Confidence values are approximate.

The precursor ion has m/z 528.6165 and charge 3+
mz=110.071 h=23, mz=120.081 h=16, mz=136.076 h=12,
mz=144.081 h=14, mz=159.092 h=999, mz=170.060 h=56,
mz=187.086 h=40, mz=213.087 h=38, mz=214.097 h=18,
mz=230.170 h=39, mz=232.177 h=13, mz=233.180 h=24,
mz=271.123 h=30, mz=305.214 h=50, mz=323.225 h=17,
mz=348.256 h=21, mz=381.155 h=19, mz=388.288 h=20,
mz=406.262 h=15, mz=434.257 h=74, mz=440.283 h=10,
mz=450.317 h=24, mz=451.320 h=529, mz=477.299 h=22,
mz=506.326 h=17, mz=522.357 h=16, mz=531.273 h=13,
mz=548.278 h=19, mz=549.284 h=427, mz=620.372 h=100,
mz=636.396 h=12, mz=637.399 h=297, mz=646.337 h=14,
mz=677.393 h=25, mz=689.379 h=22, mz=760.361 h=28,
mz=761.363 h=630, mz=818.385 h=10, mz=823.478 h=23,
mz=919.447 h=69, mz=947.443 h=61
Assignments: 451.320 = y1 +K(tmtpro) | 637.399 = y2 +W | 823.478 = y3 +W | 434.257 = b1 +(tmtpro)-E | 549.284 = b2 +D | 646.337 = b3 +P | 761.363 = b4 +D | 947.443 = b5 +W | 620.372 = y2-NH3 | 531.273 = b2-H2O | 406.262 = a1 | 919.447 = a5 | 213.087 = int(DP) | 159.092 = imm W | 305.214 = whole tag
Proposed sequence: (tmtpro)-EDPDWWK(tmtpro)
P(correct): 99%
Mods: a TMTpro tag on the N-terminus and a TMTpro tag on K7 | Calculated monoisotopic mass: 1582.8277 Da | Mass error: -0.0 ppm | From protein: Intersectin-1 (Itsn1, Q9WVE9) | Residues: 1180-1186 | Residues the ladder does not order: none

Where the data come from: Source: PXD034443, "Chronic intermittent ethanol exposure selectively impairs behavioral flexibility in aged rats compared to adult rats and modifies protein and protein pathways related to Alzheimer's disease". The sample originates from Rattus norvegicus. Recorded for this sample: material: hippocampus; time: aged (70 weeks old at start); tmt mix: ethanol gavage and water gavage rats; fraction: 21. Enzyme: trypsin. Which instrument? Q Exactive HF.